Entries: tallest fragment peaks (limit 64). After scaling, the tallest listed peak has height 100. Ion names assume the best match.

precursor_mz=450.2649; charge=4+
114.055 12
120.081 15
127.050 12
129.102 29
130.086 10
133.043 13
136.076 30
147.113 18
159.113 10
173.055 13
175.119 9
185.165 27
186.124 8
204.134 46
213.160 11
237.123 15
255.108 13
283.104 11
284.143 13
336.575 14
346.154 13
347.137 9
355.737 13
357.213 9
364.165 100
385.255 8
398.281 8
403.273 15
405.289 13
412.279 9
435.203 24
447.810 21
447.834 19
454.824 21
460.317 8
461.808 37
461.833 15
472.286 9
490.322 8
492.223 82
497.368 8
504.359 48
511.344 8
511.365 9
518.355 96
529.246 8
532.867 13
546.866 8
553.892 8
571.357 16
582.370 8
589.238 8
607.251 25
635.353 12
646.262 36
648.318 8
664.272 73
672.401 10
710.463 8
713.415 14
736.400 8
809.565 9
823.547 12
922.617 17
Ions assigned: 114.055 b1, 129.102 y1-H2O, 130.086 y1-NH3, 133.043 imm C(cam), 147.113 y1, 173.055 internal-GD, 185.165 internal-LV-CO, 186.124 y2-H2O, 204.134 y2, 213.160 internal-LV, 346.154 y3-H2O, 347.137 y3-NH3, 355.737 b6(2+), 364.165 y3, 403.273 b7-H2O(2+), 412.279 b7(2+), 435.203 y4, 492.223 y5, 518.355 b9(2+), 582.370 b5, 589.238 y6-H2O, 607.251 y6, 646.262 y7-H2O, 664.272 y7, 710.463 b6, 823.547 b7, 922.617 b8
Suggested sequence: [Acetyl]-AAIRKKLVIVGDGAC[Carbamidomethyl]GK
How sure: 99%
Modified residues: acetylation on the N-terminus and carbamidomethylation on C15; Formula: C78H140N24O22S; Calculated mass: 1797.0295 Da; Precursor error: +0.6 ppm; Explained intensity: 59%; Bonds covered: 13 of 16; Neutral mass: 1797.030 Da

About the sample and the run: The sample derives from Homo sapiens. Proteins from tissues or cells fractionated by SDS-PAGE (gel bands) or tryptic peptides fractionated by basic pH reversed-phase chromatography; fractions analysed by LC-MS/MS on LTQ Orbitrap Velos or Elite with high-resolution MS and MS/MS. Conditions of this sample: clinical group: histologically normal; time: adult; material: gallbladder; extract: basic reversed-phase peptide fractionation; method: basic reversed-phase fractionation, LTQ Orbitrap Elite; fraction: 06. Proteins were proteolysed with trypsin. Fragmentation mode: HCD.